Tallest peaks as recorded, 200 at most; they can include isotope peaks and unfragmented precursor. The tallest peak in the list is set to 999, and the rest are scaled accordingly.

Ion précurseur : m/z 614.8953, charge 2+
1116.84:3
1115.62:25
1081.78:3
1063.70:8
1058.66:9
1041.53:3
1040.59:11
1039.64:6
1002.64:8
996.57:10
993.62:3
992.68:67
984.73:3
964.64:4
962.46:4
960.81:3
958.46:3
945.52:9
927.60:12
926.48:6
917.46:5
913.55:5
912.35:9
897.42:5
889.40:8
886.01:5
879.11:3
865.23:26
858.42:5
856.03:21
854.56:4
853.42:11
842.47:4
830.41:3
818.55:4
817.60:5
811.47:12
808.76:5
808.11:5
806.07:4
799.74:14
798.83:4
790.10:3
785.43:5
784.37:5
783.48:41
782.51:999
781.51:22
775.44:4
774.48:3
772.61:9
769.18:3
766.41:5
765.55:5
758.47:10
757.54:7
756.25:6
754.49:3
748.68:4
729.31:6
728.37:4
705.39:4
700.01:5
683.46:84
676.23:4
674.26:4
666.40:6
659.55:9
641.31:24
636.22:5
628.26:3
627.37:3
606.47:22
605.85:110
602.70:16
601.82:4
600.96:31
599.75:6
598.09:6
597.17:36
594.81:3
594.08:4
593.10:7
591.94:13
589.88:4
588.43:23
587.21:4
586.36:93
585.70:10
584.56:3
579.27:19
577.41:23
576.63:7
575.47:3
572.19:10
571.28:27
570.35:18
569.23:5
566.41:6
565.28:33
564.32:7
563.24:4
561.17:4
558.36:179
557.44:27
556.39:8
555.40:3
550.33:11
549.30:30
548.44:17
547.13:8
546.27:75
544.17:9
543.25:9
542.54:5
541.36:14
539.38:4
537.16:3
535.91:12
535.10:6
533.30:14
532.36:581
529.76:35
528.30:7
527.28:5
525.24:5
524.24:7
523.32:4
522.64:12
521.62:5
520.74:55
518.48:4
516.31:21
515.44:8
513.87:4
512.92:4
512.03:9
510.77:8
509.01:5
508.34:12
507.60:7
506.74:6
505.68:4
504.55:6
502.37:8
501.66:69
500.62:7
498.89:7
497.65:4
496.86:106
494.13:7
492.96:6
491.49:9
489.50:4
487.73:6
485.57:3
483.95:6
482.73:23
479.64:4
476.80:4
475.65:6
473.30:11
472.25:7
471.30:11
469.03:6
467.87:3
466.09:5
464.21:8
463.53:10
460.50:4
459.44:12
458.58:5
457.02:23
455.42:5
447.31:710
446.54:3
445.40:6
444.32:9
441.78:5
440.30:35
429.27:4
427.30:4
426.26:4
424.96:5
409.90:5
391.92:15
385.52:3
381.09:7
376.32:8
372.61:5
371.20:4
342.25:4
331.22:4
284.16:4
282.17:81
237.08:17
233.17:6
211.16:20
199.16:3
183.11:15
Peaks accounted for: 447.31 = y4, 546.27 = y5 +V, 683.46 = b4, 782.51 = b5 +V, 992.68 = b7 +PI, 641.31 = y6-H2O, 440.30 = b2-NH3, 605.85 = p-H2O++, 547.13 = y5 M+1, 783.48 = b5 M+1, 993.62 = b7 M+1
Candidates:
#1 [TMT6plex]-NILLVPIAF: 0.99
Modifications: a TMT 6/10/11-plex tag on the N-terminus
Calculated monoisotopic mass: 1227.7794 Da
Precursor error: -2.7 ppm
Bond coverage: 3 of 8
Cleavage: one end was not made by the enzyme

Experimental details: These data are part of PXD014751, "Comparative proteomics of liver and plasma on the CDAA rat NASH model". This one is from Rattus norvegicus. Sample details: strain: Han Wistar (RjHan:WI); time: 12 weeks on diet; diet: CDAA and CSAA animals mixed in one TMT plex. Protein digestion was performed with trypsin. Mass spectrometer: Orbitrap Fusion Lumos. Fragmentation method: CID. Fragments were measured at unit resolution, so match them within 0.5 m/z.